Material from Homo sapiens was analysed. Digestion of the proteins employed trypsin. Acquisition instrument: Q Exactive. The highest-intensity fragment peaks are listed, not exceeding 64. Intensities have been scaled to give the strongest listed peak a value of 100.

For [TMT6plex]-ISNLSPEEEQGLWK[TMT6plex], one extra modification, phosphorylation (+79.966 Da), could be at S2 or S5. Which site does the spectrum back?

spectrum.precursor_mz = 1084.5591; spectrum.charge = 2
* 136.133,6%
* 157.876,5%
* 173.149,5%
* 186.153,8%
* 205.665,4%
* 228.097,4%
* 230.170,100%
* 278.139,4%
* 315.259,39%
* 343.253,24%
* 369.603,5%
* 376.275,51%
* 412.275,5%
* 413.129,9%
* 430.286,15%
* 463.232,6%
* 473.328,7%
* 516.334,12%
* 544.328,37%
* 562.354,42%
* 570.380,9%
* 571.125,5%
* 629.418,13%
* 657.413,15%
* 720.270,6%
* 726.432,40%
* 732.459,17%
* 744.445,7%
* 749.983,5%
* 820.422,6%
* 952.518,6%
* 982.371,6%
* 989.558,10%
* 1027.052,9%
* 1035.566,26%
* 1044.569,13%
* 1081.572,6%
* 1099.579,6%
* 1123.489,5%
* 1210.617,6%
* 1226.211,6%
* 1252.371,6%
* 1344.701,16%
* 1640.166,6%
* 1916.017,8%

The modification lies on S5, hence [TMT6plex]-ISNLS[Phospho]PEEEQGLWK[TMT6plex]. b2 at 430.286, b3 at 544.328 and b4 at 657.413 will fit S5 but will not fit S2.

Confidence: 99%
Fragment ions: 230.170 = whole tag, 315.259 = a1, 343.253 = b1, 376.275 = y1, 412.275 = b2-18, 430.286 = b2, 516.334 = a3, 544.328 = b3, 562.354 = y2, 629.418 = a4, 657.413 = b4, 726.432 = b5-98, 732.459 = y4, 989.558 = y6, 1035.566 = p-98^2, 1081.572 = b8-98, 1210.617 = b9-98, 1344.701 = y9